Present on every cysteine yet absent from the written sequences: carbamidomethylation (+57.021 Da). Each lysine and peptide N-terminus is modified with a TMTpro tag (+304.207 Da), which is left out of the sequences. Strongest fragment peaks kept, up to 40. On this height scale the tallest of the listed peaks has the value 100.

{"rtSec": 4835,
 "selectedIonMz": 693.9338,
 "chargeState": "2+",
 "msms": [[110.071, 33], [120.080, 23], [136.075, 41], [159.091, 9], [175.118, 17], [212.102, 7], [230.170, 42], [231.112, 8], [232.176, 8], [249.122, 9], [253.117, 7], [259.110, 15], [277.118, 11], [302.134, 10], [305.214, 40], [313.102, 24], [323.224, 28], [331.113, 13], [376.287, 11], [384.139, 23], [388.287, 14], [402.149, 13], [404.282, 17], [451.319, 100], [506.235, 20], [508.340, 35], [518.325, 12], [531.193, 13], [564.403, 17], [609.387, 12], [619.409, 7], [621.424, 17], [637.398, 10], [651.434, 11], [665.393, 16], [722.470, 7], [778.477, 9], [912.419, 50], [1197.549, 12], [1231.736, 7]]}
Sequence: VNFIGTK [0.95]
Modifications: only the fixed ones
Formula: C52[13C]14H109N11[15N]4O16
Calculated mass: 1385.8528 Da
Precursor error: +0.2 ppm
Share of listed intensity explained: 33%
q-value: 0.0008
Protein: Sterol-4-alpha-carboxylate 3-dehydrogenase, decarboxylating (Nsdhl, Q9R1J0)
Residues: 109-115
Taxon: Mus musculus
Measured neutral mass: 1385.853 Da
Residues whose order the peaks leave open: G5-T6
Fragment assignments: [(451.319, "y1"), (609.387, "y3"), (722.470, "y4"), (404.282, "b1"), (518.325, "b2"), (665.393, "b3"), (778.477, "b4"), (376.287, "a1"), (637.398, "a3"), (120.080, "immonium F"), (305.214, "intact tag")]

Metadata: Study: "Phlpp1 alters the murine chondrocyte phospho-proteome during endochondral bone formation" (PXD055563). The sample was taken from Mus musculus. Experimental condition: material: chondrocytes; extract: total protein (unenriched); fraction: 09. The peptides result from digestion with trypsin. The mass spectrometer used for acquisition was Orbitrap Fusion Lumos.